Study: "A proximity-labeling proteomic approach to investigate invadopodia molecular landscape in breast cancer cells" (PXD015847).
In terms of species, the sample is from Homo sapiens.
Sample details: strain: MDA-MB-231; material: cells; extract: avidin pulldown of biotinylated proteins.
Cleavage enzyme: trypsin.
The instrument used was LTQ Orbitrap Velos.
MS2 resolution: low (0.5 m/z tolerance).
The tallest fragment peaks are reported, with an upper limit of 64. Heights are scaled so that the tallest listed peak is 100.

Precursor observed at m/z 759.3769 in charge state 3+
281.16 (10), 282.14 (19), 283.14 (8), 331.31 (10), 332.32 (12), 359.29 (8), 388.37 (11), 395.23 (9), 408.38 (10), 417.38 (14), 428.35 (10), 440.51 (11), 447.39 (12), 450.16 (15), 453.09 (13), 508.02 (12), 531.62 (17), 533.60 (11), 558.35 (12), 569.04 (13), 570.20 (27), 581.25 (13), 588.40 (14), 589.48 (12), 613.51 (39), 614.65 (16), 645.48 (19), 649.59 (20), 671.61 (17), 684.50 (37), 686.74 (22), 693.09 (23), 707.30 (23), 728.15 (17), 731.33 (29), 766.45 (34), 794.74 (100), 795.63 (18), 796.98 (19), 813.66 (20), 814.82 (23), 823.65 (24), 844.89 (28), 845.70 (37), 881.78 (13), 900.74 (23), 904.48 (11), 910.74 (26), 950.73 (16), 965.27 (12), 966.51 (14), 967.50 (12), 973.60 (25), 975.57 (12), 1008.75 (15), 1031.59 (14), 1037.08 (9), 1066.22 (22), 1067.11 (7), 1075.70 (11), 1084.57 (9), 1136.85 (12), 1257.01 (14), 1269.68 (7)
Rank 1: ASGDKETPPAEGEGHEAPIAK(cam)K
Confidence: 0.25
Close rivals: ASGDKETPPAEGEGHEAPIAKK(cam) (prob. 0.10)
Localization is not certain.
Neutral mass: 2275.109 Da
Peak identities (top candidate):
m/z 331.31: b4
m/z 332.32: y2
m/z 569.04: y10++
m/z 588.40: b6
m/z 613.51: y5
m/z 614.65: y5 iso1
m/z 684.50: y6
m/z 794.74: y15++
m/z 796.98: b16++
m/z 813.66: y7
m/z 823.65: b17-H2O++
m/z 844.89: y16++
m/z 950.73: y8
m/z 1136.85: y10
m/z 1269.68: b13